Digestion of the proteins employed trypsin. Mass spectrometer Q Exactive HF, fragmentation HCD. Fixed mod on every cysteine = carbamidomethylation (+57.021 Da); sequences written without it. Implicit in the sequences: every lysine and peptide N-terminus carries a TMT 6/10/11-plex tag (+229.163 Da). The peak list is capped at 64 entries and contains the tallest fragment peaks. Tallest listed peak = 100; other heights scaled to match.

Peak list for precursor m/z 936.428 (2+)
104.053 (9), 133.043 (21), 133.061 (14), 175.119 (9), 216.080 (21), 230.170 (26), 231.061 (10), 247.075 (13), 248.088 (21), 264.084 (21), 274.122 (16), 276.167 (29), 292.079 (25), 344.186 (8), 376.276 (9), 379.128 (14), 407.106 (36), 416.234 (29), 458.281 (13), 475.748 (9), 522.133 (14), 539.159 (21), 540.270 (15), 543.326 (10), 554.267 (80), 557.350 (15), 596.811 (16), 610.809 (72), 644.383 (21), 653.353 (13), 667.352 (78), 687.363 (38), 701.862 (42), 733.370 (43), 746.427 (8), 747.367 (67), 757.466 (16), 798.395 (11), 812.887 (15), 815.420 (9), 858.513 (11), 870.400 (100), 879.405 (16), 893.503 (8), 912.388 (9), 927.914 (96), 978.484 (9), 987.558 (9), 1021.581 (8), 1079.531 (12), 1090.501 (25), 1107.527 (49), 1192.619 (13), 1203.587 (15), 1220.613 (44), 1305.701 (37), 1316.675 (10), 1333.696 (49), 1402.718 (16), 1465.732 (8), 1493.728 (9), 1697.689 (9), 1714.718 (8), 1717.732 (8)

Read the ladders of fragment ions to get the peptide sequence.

The precursor is at m/z 936.428, its charge is 2+, and its neutral mass is 1870.841 Da.

y ions: C-terminus first, starting mass water plus a proton (19.018):
y1 133.061: +114.043 = N
y2 248.088: +115.027 = D
y3 379.128: +131.040 = M
y4 539.159: +160.031 = C(+57.02)
The whole peptide (MH+) lies 1332.69 above the last y ion, matching residues left unassigned

b series from the N-terminal end, starting value H+ (1.007):
b 416.234: +415.227 = a mass that would fit W, or A + D, or E + G, after taking off the terminal +229.16
b 687.363: +271.129 = a mass that would fit D + R
b 815.420: +128.057 = Q
b 978.484: +163.064 = Y
b 1107.527: +129.043 = E
b 1220.613: +113.086 = L/I
b 1333.696: +113.083 = L/I
b 1493.728: +160.032 = C(+57.02)
What remains between the final b ion and the whole peptide (MH+, less water)? 360.11 = residues left unassigned

Reading, N- to C-terminus: [415.227 Da][271.129 Da]QYELLCMDN (unresolved stretches are given as masses). Leu and Ile weigh the same, so both are written L.

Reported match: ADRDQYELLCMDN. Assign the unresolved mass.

Gap 415.227 -> (+229.16)-AD (415.227)
Gap 271.129 -> RD (271.128)
Calculated mass 1870.839 Da; observed 1870.841 Da.

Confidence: 99%
Peak assignments: 133.061: y1; 248.088: y2; 379.128: y3; 539.159: y4; 416.234: b2; 687.363: b4; 815.420: b5; 978.484: b6; 1107.527: b7; 554.267: b7²⁺; 1220.613: b8; 610.809: b8²⁺; 1333.696: b9; 667.352: b9²⁺; 1493.728: b10; 747.367: b10²⁺; 812.887: b11²⁺; 870.400: b12²⁺; 231.061: y2-NH3; 522.133: y4-NH3; 798.395: b5-NH3; 1090.501: b7-NH3; 1203.587: b8-NH3; 1316.675: b9-NH3; 1079.531: a7; 1192.619: a8; 1305.701: a9; 1465.732: a10; 927.914: prec-NH3²⁺; 247.075: MD internal; 264.084: CM-CO internal; 274.122: LC internal; 292.079: CM internal; 407.106: CMD internal; 104.053: imm(M); 133.043: imm(C(cam)); 230.170: cleaved tag